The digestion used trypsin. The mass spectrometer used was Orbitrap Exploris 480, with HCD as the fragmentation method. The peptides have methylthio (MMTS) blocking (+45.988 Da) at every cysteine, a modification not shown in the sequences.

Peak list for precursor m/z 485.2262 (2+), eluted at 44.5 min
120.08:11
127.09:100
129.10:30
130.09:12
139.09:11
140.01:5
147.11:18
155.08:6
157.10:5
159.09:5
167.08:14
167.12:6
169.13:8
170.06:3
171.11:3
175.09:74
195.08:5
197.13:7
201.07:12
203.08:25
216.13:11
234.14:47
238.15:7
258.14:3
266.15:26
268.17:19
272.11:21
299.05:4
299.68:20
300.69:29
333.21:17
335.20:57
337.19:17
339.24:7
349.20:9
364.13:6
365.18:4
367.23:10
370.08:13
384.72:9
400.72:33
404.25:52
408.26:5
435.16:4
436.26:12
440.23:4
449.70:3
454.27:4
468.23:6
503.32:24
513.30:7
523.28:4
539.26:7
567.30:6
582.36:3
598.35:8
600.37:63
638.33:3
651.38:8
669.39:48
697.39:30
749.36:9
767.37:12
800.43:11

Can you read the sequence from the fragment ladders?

Precursor: m/z 485.2262; charge: 2+; neutral mass: 968.438 Da.

y fragments, read from the C-terminus, starting with one water and one proton (19.018):
y1 147.11: +128.09 = K
y2 234.14: +87.03 = S
y3 333.21: +99.07 = V
y4 404.25: +71.04 = A
y5 503.32: +99.07 = V
y6 600.37: +97.05 = P
y7 767.37: +167.00 = S(+79.97)
Last y ion to whole peptide (MH+): 202.08 = possibly A + M, or D + S (order not shown)

b series from the N-terminal end, starting value H+ (1.007):
b2 203.08: +202.07 = possibly A + M, or D + S (order not shown)
b3 370.08: +167.00 = S(+79.97)

These steps get as far as (202.07 Da)S(ph)PVAVSK, leaving the gaps open.

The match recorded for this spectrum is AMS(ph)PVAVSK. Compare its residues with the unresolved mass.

AM accounts for the 202.07 gap (calc. 202.078).
Peptide mass: 968.440 Da (calculated).

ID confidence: 0.99
Fragment matches: 175.09 is a2 | 600.37 is y6 | 335.20 is y7-98^2 | 404.25 is y4 | 669.39 is y7-98 | 234.14 is y2 | 400.72 is y8-98^2 | 129.10 is y1-18 | 300.69 is y6^2 | 203.08 is b2 | 503.32 is y5 | 272.11 is b3-98 | 268.17 is int. PVA | 147.11 is y1 | 333.21 is y3 | 370.08 is b3 | 130.09 is y1-17 | 767.37 is y7 | 216.13 is y2-18 | 800.43 is y8-98 | 367.23 is int. PVAV | 749.36 is y7-18 | 169.13 is int. PV-28 | 197.13 is int. PV | 539.26 is b6-98 | 364.13 is int. S(ph)PV | 468.23 is b5-98 | 299.05 is int. MS(ph) | 435.16 is int. S(ph)PVA | 454.27 is int. PVAVS | 638.33 is b7-98 | 258.14 is int. AVS | 449.70 is y8^2 | 171.11 is int. VA | 582.36 is y6-18